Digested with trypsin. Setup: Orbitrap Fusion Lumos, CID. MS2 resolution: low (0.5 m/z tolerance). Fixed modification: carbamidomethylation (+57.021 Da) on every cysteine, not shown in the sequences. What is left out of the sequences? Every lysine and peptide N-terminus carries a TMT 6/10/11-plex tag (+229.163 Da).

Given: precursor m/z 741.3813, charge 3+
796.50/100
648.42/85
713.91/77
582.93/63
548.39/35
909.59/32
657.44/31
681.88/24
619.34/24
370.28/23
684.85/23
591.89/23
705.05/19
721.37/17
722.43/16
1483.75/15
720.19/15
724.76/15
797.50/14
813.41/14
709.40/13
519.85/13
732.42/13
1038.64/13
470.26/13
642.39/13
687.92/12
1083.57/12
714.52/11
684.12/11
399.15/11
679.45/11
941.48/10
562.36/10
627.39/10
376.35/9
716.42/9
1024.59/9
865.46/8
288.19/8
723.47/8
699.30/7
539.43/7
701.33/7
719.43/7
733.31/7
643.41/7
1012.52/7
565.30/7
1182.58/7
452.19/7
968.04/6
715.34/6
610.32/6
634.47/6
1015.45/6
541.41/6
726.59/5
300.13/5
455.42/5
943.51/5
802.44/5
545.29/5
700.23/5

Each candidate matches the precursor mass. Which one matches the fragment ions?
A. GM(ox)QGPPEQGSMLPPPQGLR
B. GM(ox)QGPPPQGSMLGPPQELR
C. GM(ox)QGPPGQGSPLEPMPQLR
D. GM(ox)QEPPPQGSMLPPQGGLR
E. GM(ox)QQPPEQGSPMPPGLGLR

B, sequence GM(ox)QGPPPQGSMLGPPQELR.

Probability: 0.99
Peak identities:
y(2): 288.19
y(5): 642.39
y(6)^2+: 370.28
y(7): 796.50
y(8): 909.59
y(8)^2+: 455.42
y(15)^2+: 802.44
b(3): 562.36
b(4): 619.34
b(5): 716.42
b(6): 813.41
b(8): 1038.64
b(8)^2+: 519.85
b(9)^2+: 548.39
b(10): 1182.58
b(10)^2+: 591.89
b(12)^2+: 713.91
b(13): 1483.75
b(17)^2+: 968.04
b(18)^2+: 1024.59
y(6)-H2O: 721.37
b(5)-NH3: 699.30
b(9)-H2O^2+: 539.43
b(10)-H2O^2+: 582.93
b(12)-H2O^2+: 705.05
b(18)-H2O^2+: 1015.45
y(7) 13C: 797.50